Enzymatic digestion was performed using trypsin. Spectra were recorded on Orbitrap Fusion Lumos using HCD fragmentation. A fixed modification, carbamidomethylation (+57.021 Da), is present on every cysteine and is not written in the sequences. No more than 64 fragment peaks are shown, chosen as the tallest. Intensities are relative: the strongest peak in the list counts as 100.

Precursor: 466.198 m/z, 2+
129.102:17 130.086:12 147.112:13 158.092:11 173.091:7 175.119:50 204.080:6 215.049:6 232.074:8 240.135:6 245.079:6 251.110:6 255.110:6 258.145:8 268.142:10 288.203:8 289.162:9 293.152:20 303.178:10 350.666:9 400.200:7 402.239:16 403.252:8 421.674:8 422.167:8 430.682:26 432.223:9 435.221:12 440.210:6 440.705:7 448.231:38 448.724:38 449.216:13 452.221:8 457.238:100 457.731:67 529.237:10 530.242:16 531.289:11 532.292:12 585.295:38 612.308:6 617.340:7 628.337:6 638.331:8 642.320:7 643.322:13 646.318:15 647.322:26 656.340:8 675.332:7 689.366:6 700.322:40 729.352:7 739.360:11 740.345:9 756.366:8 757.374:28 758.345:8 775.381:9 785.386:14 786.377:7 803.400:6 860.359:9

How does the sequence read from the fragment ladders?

Precursor m/z 466.198, charge 2+, neutral mass 930.381 Da.

y series, reading in from the C-terminus, initial value water plus a proton (19.018):
y1 175.119: +156.101 = R
y2 288.203: +113.084 = L/I
y3 448.231: +160.028 = C(+57.02)
y4 585.295: +137.064 = H
y5 700.322: +115.027 = D
y6 860.359: +160.037 = C(+57.02)
Spacing between the final y ion and MH+: 71.03 = A

The matched peptide reads ACDHCLR and has a calculated mass of 930.380 Da. The ladders do not distinguish L from I.

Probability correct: 99%
Fragment assignments: y1-NH3 (158.092); y1 (175.119); a2 (204.080); b2 (232.074); y2 (288.203); y4++ (293.152); y5++ (350.666); y6-H2O++ (421.674); y6-NH3++ (422.167); y6++ (430.682); y3 (448.231); y4 (585.295); y5 (700.322); y6 (860.359)